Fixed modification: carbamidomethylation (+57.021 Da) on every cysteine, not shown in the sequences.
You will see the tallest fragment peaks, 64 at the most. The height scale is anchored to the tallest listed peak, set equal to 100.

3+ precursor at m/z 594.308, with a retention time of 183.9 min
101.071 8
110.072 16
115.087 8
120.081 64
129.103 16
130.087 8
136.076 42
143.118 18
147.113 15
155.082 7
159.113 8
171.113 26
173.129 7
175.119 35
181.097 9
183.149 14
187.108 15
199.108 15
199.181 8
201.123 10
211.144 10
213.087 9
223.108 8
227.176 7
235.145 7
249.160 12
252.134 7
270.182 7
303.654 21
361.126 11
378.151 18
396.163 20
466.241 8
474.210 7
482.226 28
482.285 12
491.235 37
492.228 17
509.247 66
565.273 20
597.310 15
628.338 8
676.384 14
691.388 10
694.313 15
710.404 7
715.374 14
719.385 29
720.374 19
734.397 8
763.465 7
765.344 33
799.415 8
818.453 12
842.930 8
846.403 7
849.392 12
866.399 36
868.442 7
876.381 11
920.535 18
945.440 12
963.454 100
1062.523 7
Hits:
1. [+43.0058]-HGGTIPIVPTAEFQDR 99%
PTMs: carbamylation on the N-terminus
Theoretical neutral mass: 1779.8904 Da
Matched intensity: 57%
Backbone bonds with an ion: 9 of 15
Source protein: Glutamate dehydrogenase 1, mitochondrial (GLUD1, P00367)
Residues: 481-496
Precursor neutral mass: 1779.902 Da
Order not fixed by the main ion series: H1-T4, T10-A11, F13-D15
Annotated peaks:
m/z 175.119: y1 +R
m/z 565.273: y4 +FQD
m/z 694.313: y5 +E
m/z 866.399: y7 +TA
m/z 963.454: y8 +P
m/z 482.226: y8^2
m/z 1062.523: y9 +V
m/z 396.163: b4
m/z 509.247: b5 +I
m/z 303.654: b6^2 +P
m/z 719.385: b7 +I
m/z 818.453: b8 +V
m/z 945.440: y8-H2O
m/z 378.151: b4-H2O
m/z 491.235: b5-H2O
m/z 691.388: a7
m/z 171.113: int. PT-CO
m/z 181.097: int. PT-H2O
m/z 183.149: int. IP-CO
m/z 199.108: int. PT
m/z 211.144: int. IP
m/z 101.071: immonium Q
m/z 110.072: immonium H
m/z 120.081: immonium F

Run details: In terms of species, the sample is from Homo sapiens. Sample conditions: material: cell line; strain: KURAMOCHI. Digest: trypsin. The peptide ions were fragmented by HCD.